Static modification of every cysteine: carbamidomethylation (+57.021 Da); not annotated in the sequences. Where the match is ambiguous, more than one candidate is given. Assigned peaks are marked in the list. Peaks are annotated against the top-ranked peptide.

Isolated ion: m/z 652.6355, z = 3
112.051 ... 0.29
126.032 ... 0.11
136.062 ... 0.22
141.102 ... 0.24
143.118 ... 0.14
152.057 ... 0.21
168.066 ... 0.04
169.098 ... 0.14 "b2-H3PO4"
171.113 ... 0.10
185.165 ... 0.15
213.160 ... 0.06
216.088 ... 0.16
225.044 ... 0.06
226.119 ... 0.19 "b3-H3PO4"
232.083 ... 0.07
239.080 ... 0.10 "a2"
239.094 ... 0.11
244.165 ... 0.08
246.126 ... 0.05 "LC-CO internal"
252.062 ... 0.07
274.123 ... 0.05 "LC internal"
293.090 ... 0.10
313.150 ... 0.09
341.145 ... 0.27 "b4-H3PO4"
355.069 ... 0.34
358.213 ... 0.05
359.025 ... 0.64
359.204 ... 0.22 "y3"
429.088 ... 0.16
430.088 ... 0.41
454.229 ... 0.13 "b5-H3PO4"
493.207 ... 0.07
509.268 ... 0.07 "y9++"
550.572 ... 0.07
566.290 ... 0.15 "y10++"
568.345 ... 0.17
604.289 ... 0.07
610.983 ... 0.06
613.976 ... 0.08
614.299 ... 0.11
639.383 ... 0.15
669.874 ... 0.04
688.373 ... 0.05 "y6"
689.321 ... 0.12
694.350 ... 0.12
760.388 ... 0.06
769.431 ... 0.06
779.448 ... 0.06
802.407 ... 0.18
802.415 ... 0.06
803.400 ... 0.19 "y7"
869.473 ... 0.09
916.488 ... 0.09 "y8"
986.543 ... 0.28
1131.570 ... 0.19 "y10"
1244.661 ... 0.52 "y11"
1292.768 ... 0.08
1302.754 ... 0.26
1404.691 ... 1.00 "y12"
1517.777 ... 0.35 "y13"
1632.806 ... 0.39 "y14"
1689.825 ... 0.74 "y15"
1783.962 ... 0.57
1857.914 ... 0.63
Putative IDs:
- S[Phospho]VGDLCINTIDNSKPSR (firm, 99%)
Mods: phosphorylation on S1; Precursor error: +1.4 ppm; Share of listed intensity explained: 40%; Bonds covered: 11 of 16; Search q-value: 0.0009; Observed mass: 1954.885 Da; Residues whose order the peaks leave open: S1-V2, N12-K14, P15-R17

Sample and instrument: The sample was sourced from Exaiptasia diaphana. Proteins were subjected to digestion with trypsin. Fragments with a clear isotope pattern were recalculated as singly charged ions.